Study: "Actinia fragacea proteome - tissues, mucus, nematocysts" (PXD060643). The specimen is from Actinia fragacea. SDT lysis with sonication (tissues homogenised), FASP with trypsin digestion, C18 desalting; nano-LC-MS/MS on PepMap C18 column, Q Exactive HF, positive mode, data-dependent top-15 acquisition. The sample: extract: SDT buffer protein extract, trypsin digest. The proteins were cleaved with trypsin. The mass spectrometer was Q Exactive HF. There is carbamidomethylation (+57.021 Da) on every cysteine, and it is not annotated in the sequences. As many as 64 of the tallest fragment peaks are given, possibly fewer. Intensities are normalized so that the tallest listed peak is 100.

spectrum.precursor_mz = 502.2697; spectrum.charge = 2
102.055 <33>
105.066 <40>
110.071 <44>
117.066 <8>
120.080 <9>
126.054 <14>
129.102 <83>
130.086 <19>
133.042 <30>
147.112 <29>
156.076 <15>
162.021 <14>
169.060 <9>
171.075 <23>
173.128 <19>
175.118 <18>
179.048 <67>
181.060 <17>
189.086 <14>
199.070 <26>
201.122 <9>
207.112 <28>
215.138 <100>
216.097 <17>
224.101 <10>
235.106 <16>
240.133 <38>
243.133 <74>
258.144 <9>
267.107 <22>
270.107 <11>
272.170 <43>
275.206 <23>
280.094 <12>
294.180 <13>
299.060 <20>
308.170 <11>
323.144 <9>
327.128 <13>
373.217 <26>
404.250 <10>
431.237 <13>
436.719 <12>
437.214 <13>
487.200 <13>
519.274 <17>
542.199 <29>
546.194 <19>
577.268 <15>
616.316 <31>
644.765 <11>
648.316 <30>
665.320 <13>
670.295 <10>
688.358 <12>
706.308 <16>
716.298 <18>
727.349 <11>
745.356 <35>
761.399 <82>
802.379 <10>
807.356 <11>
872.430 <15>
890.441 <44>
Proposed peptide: IEIEDEKK [confident, 99%]
PTMs: none
Chemical formula: C43H74N10O17
Monoisotopic mass: 1002.5233 Da
Error: +1.5 ppm
Cleavages seen: 7 of 7
Protein: 40S ribosomal protein S6 (LOC116294612, A0A6P8HP05)
Precursor neutral mass: 1002.525 Da
Cleavage: one end was not made by the enzyme
Order not fixed by the main ion series: none
Peak identities: 102.055 -> imm(E) | 129.102 -> y1-H2O | 130.086 -> y1-NH3 | 147.112 -> y1 | 215.138 -> a2 | 243.133 -> b2 | 275.206 -> y2 | 404.250 -> y3 | 436.719 -> y7-H2O++ | 437.214 -> y7-NH3++ | 487.200 -> EIED internal | 519.274 -> y4 | 648.316 -> y5 | 761.399 -> y6 | 872.430 -> y7-H2O | 890.441 -> y7